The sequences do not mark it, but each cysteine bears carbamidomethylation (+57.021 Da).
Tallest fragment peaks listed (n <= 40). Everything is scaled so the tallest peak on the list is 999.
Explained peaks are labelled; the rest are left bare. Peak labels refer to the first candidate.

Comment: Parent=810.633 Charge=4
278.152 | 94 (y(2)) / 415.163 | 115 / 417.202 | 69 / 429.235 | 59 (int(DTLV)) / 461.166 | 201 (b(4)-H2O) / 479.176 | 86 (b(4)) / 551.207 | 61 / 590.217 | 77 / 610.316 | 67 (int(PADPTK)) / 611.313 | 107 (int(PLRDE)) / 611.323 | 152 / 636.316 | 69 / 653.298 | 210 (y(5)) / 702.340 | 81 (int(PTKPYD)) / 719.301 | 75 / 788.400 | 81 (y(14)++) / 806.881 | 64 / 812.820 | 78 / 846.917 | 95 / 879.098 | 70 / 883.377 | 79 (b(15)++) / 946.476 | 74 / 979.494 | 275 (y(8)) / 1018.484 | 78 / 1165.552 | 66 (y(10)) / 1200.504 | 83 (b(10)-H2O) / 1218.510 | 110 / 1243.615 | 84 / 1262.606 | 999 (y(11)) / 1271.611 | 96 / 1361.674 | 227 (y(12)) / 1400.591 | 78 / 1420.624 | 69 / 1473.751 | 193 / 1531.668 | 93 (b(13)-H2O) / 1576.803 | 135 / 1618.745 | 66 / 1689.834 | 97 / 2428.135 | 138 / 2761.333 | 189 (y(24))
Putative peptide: ESFDEPLRDEMSLDTLVPADPTKPYDMK
Estimated probability: 90%
Modified residues: none
Formula: C141H219N33O50S2
Calculated mass: 3238.5050 Da
Intensity explained: 58%
Bond coverage: 9 of 27
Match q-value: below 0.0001
Organism: Caulobacter vibrioides
Order not fixed by the main ion series: E1-D4, E5-D14, A19-D20, P21-K23, P24-D26, M27-K28

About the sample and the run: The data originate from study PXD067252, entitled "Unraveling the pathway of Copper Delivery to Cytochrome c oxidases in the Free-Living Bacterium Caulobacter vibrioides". The origin of the sample is Caulobacter vibrioides NA1000. Conditions of this sample: strain: NA1000; material: whole cells. Peptides were produced with trypsin as the protease. Acquisition was done on timsTOF Pro.